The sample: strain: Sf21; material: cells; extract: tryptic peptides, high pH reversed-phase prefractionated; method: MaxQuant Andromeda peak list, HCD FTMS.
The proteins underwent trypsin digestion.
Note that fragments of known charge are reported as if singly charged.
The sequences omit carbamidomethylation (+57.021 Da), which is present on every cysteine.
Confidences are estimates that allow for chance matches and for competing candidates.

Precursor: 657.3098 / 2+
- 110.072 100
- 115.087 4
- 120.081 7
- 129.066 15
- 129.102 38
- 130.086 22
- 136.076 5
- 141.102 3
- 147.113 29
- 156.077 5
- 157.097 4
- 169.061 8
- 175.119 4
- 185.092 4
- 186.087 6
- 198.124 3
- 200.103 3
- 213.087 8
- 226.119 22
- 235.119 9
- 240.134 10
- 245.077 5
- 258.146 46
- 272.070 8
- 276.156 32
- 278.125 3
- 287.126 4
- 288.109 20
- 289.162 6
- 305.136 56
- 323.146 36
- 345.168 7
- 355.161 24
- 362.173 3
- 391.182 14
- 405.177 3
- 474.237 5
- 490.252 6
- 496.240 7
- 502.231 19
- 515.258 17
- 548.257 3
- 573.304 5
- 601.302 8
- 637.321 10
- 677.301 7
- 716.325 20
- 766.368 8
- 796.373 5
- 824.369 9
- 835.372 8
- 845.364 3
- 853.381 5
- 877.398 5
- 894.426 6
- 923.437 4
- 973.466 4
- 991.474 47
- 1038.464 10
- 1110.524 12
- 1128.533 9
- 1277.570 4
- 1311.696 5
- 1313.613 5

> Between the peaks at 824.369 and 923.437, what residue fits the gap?
The observed gap, 99.068, agrees with the residue mass of valine (V), 99.068.

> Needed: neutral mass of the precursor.
It comes to 1312.605 Da, via (m/z − 1.00728) × 2.

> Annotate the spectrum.
110.072,H immonium
120.081,F immonium
129.102,y1-H2O
130.086,y1-NH3
147.113,y1
169.061,b2-NH3
186.087,b2
198.124,internal PQ-CO
226.119,internal PQ
235.119,internal HP
245.077,internal N[+0.9840]E
258.146,y2-H2O
276.156,y2
305.136,b3-H2O
323.146,b3
355.161,internal PQE
362.173,internal FVN[+0.9840]
391.182,y3
405.177,internal QEF
490.252,y4
496.240,y8 2+
502.231,internal PQEF
548.257,b5
601.302,internal PQEFV
637.321,y5
677.301,b6
716.325,internal PQEFVN[+0.9840]
766.368,y6
796.373,a7
824.369,b7
877.398,y7-NH3
894.426,y7
923.437,b8
973.466,y8-H2O
991.474,y8
1038.464,b9
1110.524,y9-H2O
1128.533,y9
1313.613,parent

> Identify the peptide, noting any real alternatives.
- GQHPQEFVN[+0.9840]EK, probability 0.99

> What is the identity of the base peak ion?
The ion at m/z 110.072 is H immonium, corresponding to the immonium ion of histidine.

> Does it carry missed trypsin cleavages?
None.

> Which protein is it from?
ATP-citrate synthase (LOC118278502, A0A9R0F5G6, Spodoptera frugiperda), residues 948 to 958.

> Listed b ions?
b2, b3, b5, b6, b7, b8 and b9.